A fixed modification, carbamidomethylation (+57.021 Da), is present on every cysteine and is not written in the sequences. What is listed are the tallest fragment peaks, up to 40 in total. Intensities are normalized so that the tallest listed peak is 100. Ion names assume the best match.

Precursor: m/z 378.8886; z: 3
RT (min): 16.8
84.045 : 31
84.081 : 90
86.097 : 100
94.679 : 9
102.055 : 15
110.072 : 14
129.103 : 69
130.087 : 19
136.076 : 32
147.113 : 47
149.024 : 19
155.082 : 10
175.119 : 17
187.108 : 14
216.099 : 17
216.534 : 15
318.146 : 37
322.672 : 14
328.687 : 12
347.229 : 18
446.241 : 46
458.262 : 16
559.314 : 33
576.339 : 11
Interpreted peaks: 147.11 y1 +K; 347.23 y3 +TV; 576.34 y5 +TQ; 446.24 b4; 129.10 y1-H2O; 130.09 y1-NH3; 458.26 y4-NH3; 155.08 PG internal; 318.15 PGY internal; 84.05 immonium Q-NH3; 84.08 immonium K-NH3; 86.10 immonium L/I; 136.08 immonium Y
Interpretation: KPGYLTQTVK (prob. 90%)
PTMs: none | Formula: C52H87N13O15 | Monoisotopic mass: 1133.6445 Da | Error: -0.4 ppm

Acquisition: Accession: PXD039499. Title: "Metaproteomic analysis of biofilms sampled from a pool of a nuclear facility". The sample: organism: biofilm bacterial community (Sphingomonas, Caulobacter, Acidovorax); material: biofilm scraped from pool wall; setting: storage pool for radioactive materials in a nuclear facility. Protease: trypsin. Mass spectrometer used: Q Exactive HF.